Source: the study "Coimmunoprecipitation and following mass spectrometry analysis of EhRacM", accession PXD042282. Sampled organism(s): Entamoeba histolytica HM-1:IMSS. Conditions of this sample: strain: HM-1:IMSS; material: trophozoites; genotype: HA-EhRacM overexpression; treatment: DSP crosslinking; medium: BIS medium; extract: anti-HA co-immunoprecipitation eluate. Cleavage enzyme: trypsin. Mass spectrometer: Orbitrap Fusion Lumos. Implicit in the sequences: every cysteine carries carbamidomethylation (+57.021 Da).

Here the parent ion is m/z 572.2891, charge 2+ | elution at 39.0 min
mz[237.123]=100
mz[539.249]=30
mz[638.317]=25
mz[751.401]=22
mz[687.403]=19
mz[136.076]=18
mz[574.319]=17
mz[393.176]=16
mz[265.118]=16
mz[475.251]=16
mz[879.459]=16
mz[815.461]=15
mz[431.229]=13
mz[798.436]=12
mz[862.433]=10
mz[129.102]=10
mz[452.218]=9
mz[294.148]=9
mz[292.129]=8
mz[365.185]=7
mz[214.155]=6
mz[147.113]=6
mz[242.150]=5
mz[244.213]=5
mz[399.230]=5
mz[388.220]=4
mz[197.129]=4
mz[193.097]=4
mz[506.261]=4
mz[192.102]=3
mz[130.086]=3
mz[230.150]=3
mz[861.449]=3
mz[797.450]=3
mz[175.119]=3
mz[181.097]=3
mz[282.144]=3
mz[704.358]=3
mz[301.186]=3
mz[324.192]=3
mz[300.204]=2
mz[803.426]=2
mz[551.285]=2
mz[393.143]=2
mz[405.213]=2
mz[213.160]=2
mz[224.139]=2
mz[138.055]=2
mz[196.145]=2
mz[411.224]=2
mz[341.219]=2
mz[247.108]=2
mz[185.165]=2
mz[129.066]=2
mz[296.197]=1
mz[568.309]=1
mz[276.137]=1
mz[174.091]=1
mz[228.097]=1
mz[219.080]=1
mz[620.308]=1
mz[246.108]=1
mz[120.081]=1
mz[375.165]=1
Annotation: y1-H2O (129.102); y1-NH3 (130.086); immonium Y (136.076); y1 (147.113); internal-LV-CO (185.165); internal-LV (213.160); internal-QL-CO (214.155); internal-AM[+15.9949] (219.080); internal-SSA-H2O (228.097); y2-CH4SO (230.150); a2 (237.123); internal-QL (242.150); internal-SSA (246.108); b2-H2O (247.108); b2 (265.118); y2-H2O (276.137); internal-YQ (292.129); y2 (294.148); y3-CH4SO (301.186); internal-QLV (341.219); y3 (365.185); b3-H2O (375.165); y4-CH4SO (388.220); internal-SSAM[+15.9949] (393.143); b3 (393.176); internal-YQL (405.213); y8-H2O²⁺ (431.229); y4 (452.218); y5-CH4SO (475.251); b4 (506.261); y5 (539.249); y6-CH4SO (574.319); y6-H2O (620.308); y6 (638.317); y7-CH4SO (687.403); y7 (751.401); y8-CH4SO (815.461); y8-H2O (861.449); y8-NH3 (862.433); y8 (879.459)
Best candidate: TYQLVSSAM[+15.9949]K, confident
Molecular formula: C49H82N12O17S; Mass error: -0.4 ppm; Share of listed intensity explained: 86%; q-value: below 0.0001; Order not fixed by the main ion series: T1-Y2